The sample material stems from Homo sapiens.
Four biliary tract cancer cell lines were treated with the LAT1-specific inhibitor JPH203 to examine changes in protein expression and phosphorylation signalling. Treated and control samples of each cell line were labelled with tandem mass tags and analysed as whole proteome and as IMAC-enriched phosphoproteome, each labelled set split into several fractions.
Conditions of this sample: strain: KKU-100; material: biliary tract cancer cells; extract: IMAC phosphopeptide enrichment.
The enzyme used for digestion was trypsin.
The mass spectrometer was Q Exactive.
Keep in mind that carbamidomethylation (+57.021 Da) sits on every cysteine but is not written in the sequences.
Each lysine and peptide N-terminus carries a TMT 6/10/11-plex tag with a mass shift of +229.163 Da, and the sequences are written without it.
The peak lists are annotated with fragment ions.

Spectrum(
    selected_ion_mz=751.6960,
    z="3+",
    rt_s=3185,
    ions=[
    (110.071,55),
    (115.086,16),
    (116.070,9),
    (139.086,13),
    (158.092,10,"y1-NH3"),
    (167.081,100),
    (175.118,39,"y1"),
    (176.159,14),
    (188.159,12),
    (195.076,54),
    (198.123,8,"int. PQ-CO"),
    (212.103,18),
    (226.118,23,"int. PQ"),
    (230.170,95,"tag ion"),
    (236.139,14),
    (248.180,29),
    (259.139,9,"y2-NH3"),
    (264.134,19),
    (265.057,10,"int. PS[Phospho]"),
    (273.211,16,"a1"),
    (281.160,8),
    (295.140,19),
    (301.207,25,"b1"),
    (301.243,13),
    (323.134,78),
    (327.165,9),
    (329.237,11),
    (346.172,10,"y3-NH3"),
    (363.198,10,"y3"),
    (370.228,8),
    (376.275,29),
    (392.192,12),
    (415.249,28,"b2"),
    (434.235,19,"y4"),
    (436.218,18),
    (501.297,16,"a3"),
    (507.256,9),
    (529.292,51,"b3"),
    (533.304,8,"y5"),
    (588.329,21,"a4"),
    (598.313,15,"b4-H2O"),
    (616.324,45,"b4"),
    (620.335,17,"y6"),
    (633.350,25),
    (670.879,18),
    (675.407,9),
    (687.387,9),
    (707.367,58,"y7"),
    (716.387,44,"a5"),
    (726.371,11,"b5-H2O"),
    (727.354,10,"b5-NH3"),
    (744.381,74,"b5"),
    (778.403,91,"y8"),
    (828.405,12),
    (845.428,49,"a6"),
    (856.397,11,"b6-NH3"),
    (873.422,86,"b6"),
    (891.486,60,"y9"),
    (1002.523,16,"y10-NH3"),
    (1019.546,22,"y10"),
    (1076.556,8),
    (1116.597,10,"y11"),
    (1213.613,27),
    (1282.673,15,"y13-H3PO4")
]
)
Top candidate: ANNSQEPS[Phospho]PQLASSVASTR (prob. 99%)
Modifications: phosphorylation on S8
Formula: C86[13C]4H151N27[15N]O37P
Explained intensity: 60%
Cleavages seen: 16 of 18
Order taken from the database: P7-S8, S17-T18